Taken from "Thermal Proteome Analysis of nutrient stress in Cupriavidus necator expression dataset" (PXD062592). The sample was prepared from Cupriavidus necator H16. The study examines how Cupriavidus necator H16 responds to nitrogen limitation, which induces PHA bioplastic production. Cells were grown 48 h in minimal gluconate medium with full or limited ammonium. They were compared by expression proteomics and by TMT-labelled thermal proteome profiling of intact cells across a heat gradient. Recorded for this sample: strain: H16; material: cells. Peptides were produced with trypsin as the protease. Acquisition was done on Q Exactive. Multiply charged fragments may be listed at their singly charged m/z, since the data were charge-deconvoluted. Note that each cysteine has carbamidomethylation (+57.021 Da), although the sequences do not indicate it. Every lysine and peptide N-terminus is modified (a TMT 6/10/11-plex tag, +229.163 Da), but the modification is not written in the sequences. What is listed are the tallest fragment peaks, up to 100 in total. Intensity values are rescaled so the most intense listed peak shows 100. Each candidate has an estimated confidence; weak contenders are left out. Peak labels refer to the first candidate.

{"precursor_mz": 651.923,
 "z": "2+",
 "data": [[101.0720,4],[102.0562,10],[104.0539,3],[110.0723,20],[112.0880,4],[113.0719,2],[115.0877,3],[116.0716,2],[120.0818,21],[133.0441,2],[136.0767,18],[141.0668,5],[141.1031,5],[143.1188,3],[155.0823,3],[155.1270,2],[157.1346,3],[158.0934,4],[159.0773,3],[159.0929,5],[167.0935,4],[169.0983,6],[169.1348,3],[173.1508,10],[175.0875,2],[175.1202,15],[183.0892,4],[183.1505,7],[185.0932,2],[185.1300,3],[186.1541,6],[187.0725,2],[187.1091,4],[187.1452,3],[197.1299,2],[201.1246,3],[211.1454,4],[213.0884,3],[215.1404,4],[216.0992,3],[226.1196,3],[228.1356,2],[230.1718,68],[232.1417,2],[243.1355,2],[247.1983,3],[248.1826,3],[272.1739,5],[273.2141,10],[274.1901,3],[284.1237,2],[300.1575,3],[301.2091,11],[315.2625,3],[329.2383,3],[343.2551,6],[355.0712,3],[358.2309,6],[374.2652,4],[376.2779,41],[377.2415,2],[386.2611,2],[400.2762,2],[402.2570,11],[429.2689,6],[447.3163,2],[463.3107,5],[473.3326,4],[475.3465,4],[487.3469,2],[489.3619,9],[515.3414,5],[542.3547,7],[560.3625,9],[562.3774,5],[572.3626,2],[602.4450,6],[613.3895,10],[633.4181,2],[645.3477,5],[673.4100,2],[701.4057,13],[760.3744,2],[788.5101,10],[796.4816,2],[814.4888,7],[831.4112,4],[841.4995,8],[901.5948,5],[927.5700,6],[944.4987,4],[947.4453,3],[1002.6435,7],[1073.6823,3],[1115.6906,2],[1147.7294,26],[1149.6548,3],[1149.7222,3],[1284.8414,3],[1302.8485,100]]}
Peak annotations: y1 (376.2779); y2 (489.3619); y3 (602.4450); y5 (788.5101); y6 (901.5948); y7 (1002.6435); b1 (301.2091); b2 (402.2570); b3 (515.3414); b4 (572.3626); b5 (701.4057); b6 (814.4888); b7 (927.5700); b6-H2O (796.4816); a1 (273.2141); a2 (374.2652); a3 (487.3469); a5 (673.4100); precursor (1302.8485); int(IGE) (300.1575); imm E (102.0562); whole tag (230.1718)
Proposed sequence: ATIGEILK - firm
Modified residues: only the fixed ones
Matched intensity: 47%
Cleavages seen: 7 of 7
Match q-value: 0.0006
Protein match: ABC transporter ATP-binding protein (H16_A0357, Q0KER3)
Cleavage: one end was not made by the enzyme
Residues the ladder does not order: none